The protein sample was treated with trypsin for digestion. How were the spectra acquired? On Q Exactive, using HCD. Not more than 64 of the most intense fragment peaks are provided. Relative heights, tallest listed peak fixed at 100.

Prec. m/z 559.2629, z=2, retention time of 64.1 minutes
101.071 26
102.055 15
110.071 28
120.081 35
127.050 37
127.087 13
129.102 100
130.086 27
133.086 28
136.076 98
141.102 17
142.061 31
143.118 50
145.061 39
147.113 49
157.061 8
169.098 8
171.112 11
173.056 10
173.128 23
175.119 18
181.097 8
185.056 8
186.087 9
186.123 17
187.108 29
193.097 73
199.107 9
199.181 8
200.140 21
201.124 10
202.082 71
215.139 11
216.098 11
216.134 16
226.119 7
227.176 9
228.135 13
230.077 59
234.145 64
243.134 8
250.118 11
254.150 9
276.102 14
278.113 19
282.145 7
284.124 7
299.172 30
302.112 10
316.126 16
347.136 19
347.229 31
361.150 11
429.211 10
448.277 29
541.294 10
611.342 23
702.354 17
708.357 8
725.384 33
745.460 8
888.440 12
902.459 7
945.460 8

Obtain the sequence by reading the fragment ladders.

The precursor sits at m/z 559.2629 with charge 2+, so the neutral mass is 1116.511 Da.

y series, C-terminal end first, starting from the mass of water plus a proton (19.018):
y1 147.113: +128.095 = K
y2 234.145: +87.032 = S
y3 347.229: +113.084 = L/I
y4 448.277: +101.048 = T
y5 611.342: +163.065 = Y
y6 725.384: +114.042 = N
y7 888.440: +163.056 = Y
y8 945.460: +57.020 = G
From the last y ion to the whole peptide (MH+): 172.06 = D with the terminal +57.02

Take a proton (1.007) as the start and read the b series from the N-terminus:
b1 173.056: +172.049 = D with the terminal +57.02
b2 230.077: +57.021 = G

Peptide: (cam)-DGYNYTLSK | calculated mass: 1116.509 Da. The masses do not tell L from I, so that choice is not read from the ladders.

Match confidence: 90%
Peak annotations: y1-H2O (129.102), y1-NH3 (130.086), Imm-Y (136.076), a1 (145.061), y1 (147.113), b1 (173.056), a2 (202.082), y2-H2O (216.134), b2 (230.077), y2 (234.145), y3 (347.229), y4 (448.277), y5 (611.342), y6-NH3 (708.357), y6 (725.384), y7 (888.440), y8 (945.460)